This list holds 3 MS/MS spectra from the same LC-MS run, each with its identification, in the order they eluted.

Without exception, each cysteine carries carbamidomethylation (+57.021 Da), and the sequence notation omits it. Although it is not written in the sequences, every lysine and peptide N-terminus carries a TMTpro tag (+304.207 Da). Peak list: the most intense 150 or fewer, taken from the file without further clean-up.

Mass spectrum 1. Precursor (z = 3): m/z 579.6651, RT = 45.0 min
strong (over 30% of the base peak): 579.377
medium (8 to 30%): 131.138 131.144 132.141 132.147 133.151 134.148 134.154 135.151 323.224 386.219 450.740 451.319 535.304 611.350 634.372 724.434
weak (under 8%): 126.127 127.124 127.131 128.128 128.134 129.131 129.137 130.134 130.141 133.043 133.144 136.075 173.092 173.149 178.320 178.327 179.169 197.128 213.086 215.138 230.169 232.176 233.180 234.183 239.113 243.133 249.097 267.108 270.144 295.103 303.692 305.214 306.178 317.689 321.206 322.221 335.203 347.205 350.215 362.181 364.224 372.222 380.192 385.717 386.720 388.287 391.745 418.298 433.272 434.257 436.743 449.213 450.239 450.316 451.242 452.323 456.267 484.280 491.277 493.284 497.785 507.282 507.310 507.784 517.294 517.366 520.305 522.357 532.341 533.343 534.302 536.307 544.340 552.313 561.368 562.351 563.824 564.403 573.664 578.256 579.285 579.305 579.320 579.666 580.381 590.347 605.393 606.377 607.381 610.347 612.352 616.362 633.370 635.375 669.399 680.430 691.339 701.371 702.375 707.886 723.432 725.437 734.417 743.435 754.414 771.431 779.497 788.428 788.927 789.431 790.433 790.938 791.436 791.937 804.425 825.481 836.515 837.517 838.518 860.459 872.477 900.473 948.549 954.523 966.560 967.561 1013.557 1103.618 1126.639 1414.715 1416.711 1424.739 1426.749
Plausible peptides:
  INHLETCLK via the M+1 peak (confidence 0.90)
Elemental formula: C64[13C]14H132N16[15N]4O21S
Assignments: 451.319 [y1], 564.403 [y2], 724.434 [y3], 825.481 [y4], 954.523 [y5], 534.302 [y6²⁺], 418.298 [b1], 532.341 [b2], 669.399 [b3], 335.203 [b3²⁺], 391.745 [b4²⁺], 456.267 [b5²⁺], 497.785 [b6-H2O²⁺], 573.664 [parent-NH3³⁺], 133.043 [immonium C(cam)], 305.214 [intact tag], 126.127 [reporter ion], 127.124 [reporter ion], 127.131 [reporter ion], 128.128 [reporter ion], 128.134 [reporter ion], 129.131 [reporter ion], 129.137 [reporter ion], 130.134 [reporter ion], 130.141 [reporter ion], 131.138 [reporter ion], 131.144 [reporter ion], 132.141 [reporter ion], 132.147 [reporter ion], 133.144 [reporter ion], 133.151 [reporter ion], 134.148 [reporter ion], 134.154 [reporter ion], 135.151 [reporter ion], 452.323 [y1 13C], 533.343 [b2 13C], 725.437 [y3 13C]

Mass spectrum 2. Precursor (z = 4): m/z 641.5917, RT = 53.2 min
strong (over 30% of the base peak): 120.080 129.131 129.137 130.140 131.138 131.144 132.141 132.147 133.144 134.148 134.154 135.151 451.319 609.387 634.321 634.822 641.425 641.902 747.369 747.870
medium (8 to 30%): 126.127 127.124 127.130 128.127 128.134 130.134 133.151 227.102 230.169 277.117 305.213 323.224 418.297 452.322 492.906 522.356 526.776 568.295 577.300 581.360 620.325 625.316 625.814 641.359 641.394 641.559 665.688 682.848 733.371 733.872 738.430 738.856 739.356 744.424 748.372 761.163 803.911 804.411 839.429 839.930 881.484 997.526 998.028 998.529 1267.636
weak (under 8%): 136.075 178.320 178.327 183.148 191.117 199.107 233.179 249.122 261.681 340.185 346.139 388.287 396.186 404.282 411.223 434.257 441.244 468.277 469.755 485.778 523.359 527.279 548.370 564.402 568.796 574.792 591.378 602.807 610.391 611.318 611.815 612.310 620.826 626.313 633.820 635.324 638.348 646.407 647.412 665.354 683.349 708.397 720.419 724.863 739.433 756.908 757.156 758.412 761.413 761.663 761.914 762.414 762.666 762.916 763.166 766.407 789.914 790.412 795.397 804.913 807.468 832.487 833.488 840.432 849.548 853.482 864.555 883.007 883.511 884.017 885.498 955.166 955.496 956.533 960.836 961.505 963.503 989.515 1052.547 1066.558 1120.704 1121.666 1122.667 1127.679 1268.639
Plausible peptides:
  YLYHGNTNPELAFESAK via the M+1 peak (confidence 0.99)
Elemental formula: C105[13C]14H178N24[15N]4O34
Assignments: 451.319 [y1], 522.356 [y2], 261.681 [y2²⁺], 609.387 [y3], 738.430 [y4], 885.498 [y5], 956.533 [y6], 468.277 [b1], 581.360 [b2], 744.424 [b3], 881.484 [b4], 441.244 [b4²⁺], 469.755 [b5²⁺], 1052.547 [b6], 526.776 [b6²⁺], 577.300 [b7²⁺], 1267.636 [b8], 634.321 [b8²⁺], 682.848 [b9²⁺], 747.369 [b10²⁺], 803.911 [b11²⁺], 839.429 [b12²⁺], 591.378 [y3-H2O], 720.419 [y4-H2O], 568.295 [b7-H2O²⁺], 625.316 [b8-H2O²⁺], 738.856 [b10-NH3²⁺], 795.397 [b11-NH3²⁺], 853.482 [a4], 199.107 [int(PE-CO)], 227.102 [int(PE)], 249.122 [int(FE-CO)], 277.117 [int(FE)], 340.185 [int(PEL)], 411.223 [int(PELA)], 120.080 [immonium F], 136.075 [immonium Y], 305.213 [intact tag], 126.127 [reporter ion], 127.124 [reporter ion], 127.130 [reporter ion], 128.127 [reporter ion], 128.134 [reporter ion], 129.131 [reporter ion], 129.137 [reporter ion], 130.134 [reporter ion], 130.140 [reporter ion], 131.138 [reporter ion], 131.144 [reporter ion], 132.141 [reporter ion], 132.147 [reporter ion], 133.144 [reporter ion], 133.151 [reporter ion], 134.148 [reporter ion], 134.154 [reporter ion], 135.151 [reporter ion], 452.322 [y1 13C], 523.359 [y2 13C], 527.279 [b6²⁺ 13C], 568.796 [b7-H2O²⁺ 13C], 610.391 [y3 13C], 625.814 [b8-H2O²⁺ 13C], 626.313 [b8-H2O²⁺ 13C2], 634.822 [b8²⁺ 13C], 635.324 [b8²⁺ 13C2], 683.349 [b9²⁺ 13C], 739.356 [b10-NH3²⁺ 13C], 739.433 [y4 13C], 747.870 [b10²⁺ 13C], 748.372 [b10²⁺ 13C2], 804.411 [b11²⁺ 13C], 804.913 [b11²⁺ 13C2], 839.930 [b12²⁺ 13C], 840.432 [b12²⁺ 13C2], 1268.639 [b8 13C]

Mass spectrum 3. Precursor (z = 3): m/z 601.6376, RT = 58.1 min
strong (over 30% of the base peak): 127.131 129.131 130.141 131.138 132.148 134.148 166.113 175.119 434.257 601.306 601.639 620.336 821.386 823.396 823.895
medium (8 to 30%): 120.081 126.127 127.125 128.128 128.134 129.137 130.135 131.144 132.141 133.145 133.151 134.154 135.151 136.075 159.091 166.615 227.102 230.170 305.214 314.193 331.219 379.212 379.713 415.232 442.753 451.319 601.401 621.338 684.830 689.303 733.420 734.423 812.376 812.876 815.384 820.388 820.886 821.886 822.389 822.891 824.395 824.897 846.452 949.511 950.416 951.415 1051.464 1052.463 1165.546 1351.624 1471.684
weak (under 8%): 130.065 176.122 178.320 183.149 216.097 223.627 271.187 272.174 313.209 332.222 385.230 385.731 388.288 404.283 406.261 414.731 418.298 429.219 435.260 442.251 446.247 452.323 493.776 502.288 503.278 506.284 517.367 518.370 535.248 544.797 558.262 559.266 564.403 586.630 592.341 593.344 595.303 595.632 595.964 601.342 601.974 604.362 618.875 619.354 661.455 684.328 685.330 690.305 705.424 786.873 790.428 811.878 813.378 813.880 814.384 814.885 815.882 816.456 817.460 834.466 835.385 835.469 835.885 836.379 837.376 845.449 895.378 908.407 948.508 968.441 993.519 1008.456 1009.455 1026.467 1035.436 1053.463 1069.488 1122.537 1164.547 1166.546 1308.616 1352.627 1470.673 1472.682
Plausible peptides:
  EWLTNFMEDRR via the M+2 peak (confidence 0.99)
Elemental formula: C73[13C]7H122N20[15N]2O23S
Assignments: 175.119 [y1], 331.219 [y2], 166.113 [y2²⁺], 446.247 [y3], 223.627 [y3²⁺], 684.328 [y10²⁺], 434.257 [b1], 620.336 [b2], 733.420 [b3], 834.466 [b4], 948.508 [b5], 313.209 [y2-H2O], 314.193 [y2-NH3], 429.219 [y3-NH3], 558.262 [y4-NH3], 689.303 [y5-NH3], 835.385 [y6-H2O], 950.416 [y7-NH3], 1051.464 [y8-NH3], 1164.547 [y9-NH3], 816.456 [b4-H2O], 406.261 [a1], 592.341 [a2], 705.424 [a3], 120.081 [immonium F], 159.091 [immonium W], 305.214 [intact tag], 126.127 [reporter ion], 127.125 [reporter ion], 127.131 [reporter ion], 128.128 [reporter ion], 128.134 [reporter ion], 129.131 [reporter ion], 129.137 [reporter ion], 130.135 [reporter ion], 130.141 [reporter ion], 131.138 [reporter ion], 131.144 [reporter ion], 132.141 [reporter ion], 132.148 [reporter ion], 133.145 [reporter ion], 133.151 [reporter ion], 134.148 [reporter ion], 134.154 [reporter ion], 135.151 [reporter ion], 166.615 [y2²⁺ 13C], 176.122 [y1 13C], 332.222 [y2 13C], 435.260 [b1 13C], 559.266 [y4-NH3 13C], 593.344 [a2 13C], 621.338 [b2 13C], 684.830 [y10²⁺ 13C], 685.330 [y10²⁺ 13C2], 690.305 [y5-NH3 13C], 734.423 [b3 13C], 817.460 [b4-H2O 13C], 835.469 [b4 13C], 949.511 [b5 13C], 951.415 [y7-NH3 13C], 1052.463 [y8-NH3 13C], 1053.463 [y8-NH3 13C2], 1165.546 [y9-NH3 13C], 1166.546 [y9-NH3 13C2]

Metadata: The sample was prepared from Homo sapiens. Sample details: strain: SK-N-BE(2)C; material: cells; medium: DMEM with 10% fetal bovine serum; mixed conditions: Regorafenib vs DMSO vehicle, DHODH shRNA knockdown vs LacZ control; fraction: fraction 7. Protease for the digest: trypsin. Spectra from Orbitrap Fusion Lumos, fragmentation method HCD.